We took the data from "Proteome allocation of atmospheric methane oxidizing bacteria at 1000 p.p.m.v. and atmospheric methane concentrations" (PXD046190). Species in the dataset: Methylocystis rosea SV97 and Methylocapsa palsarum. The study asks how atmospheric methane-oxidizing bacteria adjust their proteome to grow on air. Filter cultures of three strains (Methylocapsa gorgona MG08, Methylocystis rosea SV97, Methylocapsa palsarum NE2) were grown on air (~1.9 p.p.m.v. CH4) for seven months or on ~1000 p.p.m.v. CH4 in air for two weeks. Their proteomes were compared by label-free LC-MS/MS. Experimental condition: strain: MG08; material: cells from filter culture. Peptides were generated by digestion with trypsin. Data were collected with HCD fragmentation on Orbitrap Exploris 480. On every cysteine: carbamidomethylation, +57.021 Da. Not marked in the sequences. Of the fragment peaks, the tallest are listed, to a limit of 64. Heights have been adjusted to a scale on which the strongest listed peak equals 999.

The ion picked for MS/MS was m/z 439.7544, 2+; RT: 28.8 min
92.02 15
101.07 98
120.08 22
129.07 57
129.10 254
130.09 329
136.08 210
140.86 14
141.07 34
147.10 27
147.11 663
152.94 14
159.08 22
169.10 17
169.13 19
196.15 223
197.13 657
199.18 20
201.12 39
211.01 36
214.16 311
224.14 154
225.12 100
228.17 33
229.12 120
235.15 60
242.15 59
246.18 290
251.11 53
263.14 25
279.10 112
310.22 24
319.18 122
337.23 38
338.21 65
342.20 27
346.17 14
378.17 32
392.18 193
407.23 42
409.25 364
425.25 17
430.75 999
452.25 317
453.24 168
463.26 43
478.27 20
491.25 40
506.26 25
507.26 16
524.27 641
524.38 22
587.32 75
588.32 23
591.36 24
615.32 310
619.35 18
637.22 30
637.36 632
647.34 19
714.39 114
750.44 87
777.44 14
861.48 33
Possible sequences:
1) QLLDYVK (0.99)
PTMs: none
Molecular formula: C41H67N9O12
Monoisotopic mass: 877.4909 Da
Error: +3.8 ppm
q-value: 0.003
Observed mass: 877.494 Da
Peaks accounted for: 147.11 -> y1, 246.18 -> y2, 409.25 -> y3, 524.27 -> y4, 637.36 -> y5, 319.18 -> y5²⁺, 750.44 -> y6, 242.15 -> b2, 129.10 -> y1-H2O, 130.09 -> y1-NH3, 228.17 -> y2-H2O, 506.26 -> y4-H2O, 619.35 -> y5-H2O, 224.14 -> b2-H2O, 225.12 -> b2-NH3, 337.23 -> b3-H2O, 338.21 -> b3-NH3, 452.25 -> b4-H2O, 453.24 -> b4-NH3, 615.32 -> b5-H2O, 714.39 -> b6-H2O, 101.07 -> a1, 214.16 -> a2, 430.75 -> precursor-H2O²⁺, 201.12 -> internal LD-CO, 229.12 -> internal LD, 235.15 -> internal YV-CO, 251.11 -> internal DY-CO, 263.14 -> internal YV, 279.10 -> internal DY, 342.20 -> internal LLD, 378.17 -> internal DYV, 392.18 -> internal LDY, 491.25 -> internal LDYV, 136.08 -> Y immonium